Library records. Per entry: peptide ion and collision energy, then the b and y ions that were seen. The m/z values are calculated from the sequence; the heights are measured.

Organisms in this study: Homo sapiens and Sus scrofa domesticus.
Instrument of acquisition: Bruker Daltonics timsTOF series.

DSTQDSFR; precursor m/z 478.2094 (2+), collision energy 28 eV
322.187	15	y2
409.219	48	y3
432.173	13	b4
524.246	100	y4
634.231	13	b6
652.305	47	y5
753.353	19	y6
840.385	4	y7

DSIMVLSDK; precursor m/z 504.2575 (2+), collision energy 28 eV
316.150	100	b3
349.172	76	y3
462.256	99	y4
546.259	60	b5
561.324	80	y5
692.365	85	y6
805.449	66	y7

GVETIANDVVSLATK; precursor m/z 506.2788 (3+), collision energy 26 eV
248.160	42	y2
286.140	48	b3
309.695	73	y6++
319.198	68	y3
387.187	34	b4
432.282	87	y4
500.271	53	b5
519.314	100	y5
618.382	91	y6
717.451	28	y7
800.378	17	b8
832.477	39	y8
899.447	15	b9
946.520	32	y9
1017.557	49	y10

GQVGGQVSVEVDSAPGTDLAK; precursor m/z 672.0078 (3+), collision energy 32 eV
285.156	24	b3
331.234	38	y3
351.195	48	y7++
527.257	22	b6
604.330	40	y6
626.326	28	b7
701.383	100	y7
713.358	48	b8
772.420	24	y8
812.426	30	b9
859.452	33	y9
941.469	28	b10
974.479	29	y10
1040.537	17	b11
1073.547	34	y11
1155.564	15	b12
1202.590	28	y12

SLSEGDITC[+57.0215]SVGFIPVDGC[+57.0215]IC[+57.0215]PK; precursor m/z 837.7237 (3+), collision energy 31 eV
404.196	11	y3
417.198	27	b4
474.219	24	b5
523.244	100	y9++
579.786	37	y10++
589.246	23	b6
653.320	28	y11++
677.311	32	y5
702.330	15	b7
731.365	22	y13++
734.332	23	y6
803.378	27	b8
849.359	21	y7
854.896	34	y15++
905.420	16	y16++
948.428	19	y8
1045.480	50	y9
1047.986	14	y19++
1206.531	17	b12
1353.599	9	b13
1466.683	17	b14

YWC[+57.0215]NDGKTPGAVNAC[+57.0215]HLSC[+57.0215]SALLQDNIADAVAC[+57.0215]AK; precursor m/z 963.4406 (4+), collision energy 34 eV
350.150	66	b2
378.181	45	y3
449.218	46	y4
516.761	50	y10++
548.286	34	y5
574.274	55	y11++
619.323	41	y6
638.304	38	y12++
694.846	47	y13++
732.322	39	b13++
734.350	41	y7
805.387	50	y8
918.471	38	y9
1010.496	66	y19++
1016.444	100	b18++
1032.514	41	y10
1096.459	30	b19++
1147.541	45	y11
1175.494	33	b21++
1232.036	12	b22++
1275.600	35	y12
1288.578	35	b23++
1352.607	63	b24++

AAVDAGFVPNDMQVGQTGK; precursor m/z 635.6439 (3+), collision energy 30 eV
357.177	25	b4
428.214	51	b5
485.235	51	b6
490.262	100	y5
587.780	41	y11++
589.330	34	y6
632.304	44	b7
637.314	68	y12++
717.389	35	y7
731.372	7	b8
848.429	28	y8
1077.499	33	y10
1174.552	64	y11

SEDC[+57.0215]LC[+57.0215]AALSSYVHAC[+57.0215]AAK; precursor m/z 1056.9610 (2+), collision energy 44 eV
332.109	22	b3
449.218	83	y4
492.139	53	b4
520.255	86	y5
605.224	100	b5
657.314	57	y6
756.382	55	y7
765.254	38	b6
907.328	61	b8
919.445	54	y8
1006.477	12	y9
1020.412	54	b9
1093.510	42	y10
1107.445	12	b10
1206.594	48	y11
1277.631	46	y12

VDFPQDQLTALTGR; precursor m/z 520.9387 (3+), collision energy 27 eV
446.272	29	y4
517.309	51	y5
600.323	57	y11++
618.357	100	y6
673.857	52	y12++
731.441	30	y7
830.368	34	b7
859.500	48	y8
943.452	30	b8

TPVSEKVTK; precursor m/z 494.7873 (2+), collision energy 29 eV
248.160	12	y2
347.229	26	y3
385.208	22	b4
475.324	13	y4
514.251	24	b5
604.366	15	y5
642.346	15	b6
691.398	100	y6
741.414	15	b7
790.467	60	y7
842.462	21	b8
887.520	21	y8

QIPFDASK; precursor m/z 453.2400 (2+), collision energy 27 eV
234.145	62	y2
242.150	52	b2
305.182	57	y3
420.209	52	y4
567.277	77	y5
664.330	100	y6

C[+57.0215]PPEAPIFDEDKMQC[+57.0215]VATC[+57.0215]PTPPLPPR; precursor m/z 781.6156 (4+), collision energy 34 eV
258.091	55	b2
338.711	73	y6++
369.224	28	y3
437.761	44	y8++
484.186	28	b4
517.776	65	y9++
555.223	34	b5
579.361	51	y5
676.414	100	y6
765.360	15	b7
765.834	5	b13++
777.462	31	y7
829.863	59	b14++
874.515	39	y8
959.413	43	b16++
1034.545	18	y9
1125.470	70	b19++
1135.593	11	y10
1224.521	31	b21++
1271.525	30	b11